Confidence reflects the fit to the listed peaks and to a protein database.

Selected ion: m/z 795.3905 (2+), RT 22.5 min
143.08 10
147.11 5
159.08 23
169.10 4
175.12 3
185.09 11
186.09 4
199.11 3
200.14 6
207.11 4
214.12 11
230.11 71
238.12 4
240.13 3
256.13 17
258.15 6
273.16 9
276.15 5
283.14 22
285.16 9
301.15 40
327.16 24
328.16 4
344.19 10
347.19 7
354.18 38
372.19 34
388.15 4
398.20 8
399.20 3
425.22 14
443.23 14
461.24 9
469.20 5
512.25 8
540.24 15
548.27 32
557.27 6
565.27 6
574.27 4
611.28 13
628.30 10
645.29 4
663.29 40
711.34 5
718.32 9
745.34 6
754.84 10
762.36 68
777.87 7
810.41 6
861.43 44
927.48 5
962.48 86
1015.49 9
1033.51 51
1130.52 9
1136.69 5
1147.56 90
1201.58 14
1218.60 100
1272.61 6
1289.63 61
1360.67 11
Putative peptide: SAAAAANATVVDSNAEK (99%)
Modified residues: none | Backbone bonds with an ion: 15 of 16 | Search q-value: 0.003
Ion assignments:
143.08: int(AA)
147.11: y1
159.08: b2
186.09: int(AN)
214.12: int(AAA)
230.11: b3
258.15: y2-H2O
273.16: a4
276.15: y2
283.14: b4-H2O
285.16: int(AAAA)
301.15: b4
328.16: int(AAAN)
344.19: a5
347.19: y3
354.18: b5-H2O
372.19: b5
388.15: int(DSNA)
425.22: b6-H2O
443.23: b6
461.24: y4
540.24: b7-NH3
548.27: y5
557.27: b7
565.27: y11-H2O++
611.28: b8-NH3
628.30: b8
645.29: y6-H2O
663.29: y6
711.34: b9-H2O
745.34: y7-NH3
762.36: y7
810.41: b10-H2O
861.43: y8
962.48: y9
1033.51: y10
1130.52: y11-NH3
1147.56: y11
1201.58: y12-NH3
1218.60: y12
1272.61: y13-NH3
1289.63: y13
1360.67: y14

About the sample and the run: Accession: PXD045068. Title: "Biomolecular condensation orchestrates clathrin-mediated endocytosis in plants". Material from Arabidopsis thaliana was analysed. Protein cleavage by trypsin. These spectra were measured on Q Exactive.